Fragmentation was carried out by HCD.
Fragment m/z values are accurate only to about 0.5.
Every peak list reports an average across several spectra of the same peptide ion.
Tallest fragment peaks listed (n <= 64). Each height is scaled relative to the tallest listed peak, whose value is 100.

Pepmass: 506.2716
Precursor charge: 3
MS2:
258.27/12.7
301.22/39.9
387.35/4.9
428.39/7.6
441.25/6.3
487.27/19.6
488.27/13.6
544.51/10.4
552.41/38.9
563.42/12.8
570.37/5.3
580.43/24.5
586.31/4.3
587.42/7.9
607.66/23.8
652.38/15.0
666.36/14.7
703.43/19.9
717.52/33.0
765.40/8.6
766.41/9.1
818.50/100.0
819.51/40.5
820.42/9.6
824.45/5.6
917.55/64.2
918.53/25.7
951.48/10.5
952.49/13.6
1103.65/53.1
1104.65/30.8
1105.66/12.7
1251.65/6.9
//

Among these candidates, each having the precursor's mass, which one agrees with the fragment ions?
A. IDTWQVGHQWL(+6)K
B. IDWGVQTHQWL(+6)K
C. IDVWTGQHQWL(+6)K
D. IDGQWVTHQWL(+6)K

Option D. Matched b and y ions per candidate: 4 for A, 4 for B, 3 for C and 7 for D.

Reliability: very high
Matched peaks:
258.27 → a3
552.41 → y8 2+
563.42 → y4-NH3
580.43 → y4
717.52 → y5
818.50 → y6
819.51 → y6 isotope
917.55 → y7
918.53 → y7 isotope
1103.65 → y8
1104.65 → y8 isotope
1251.65 → b10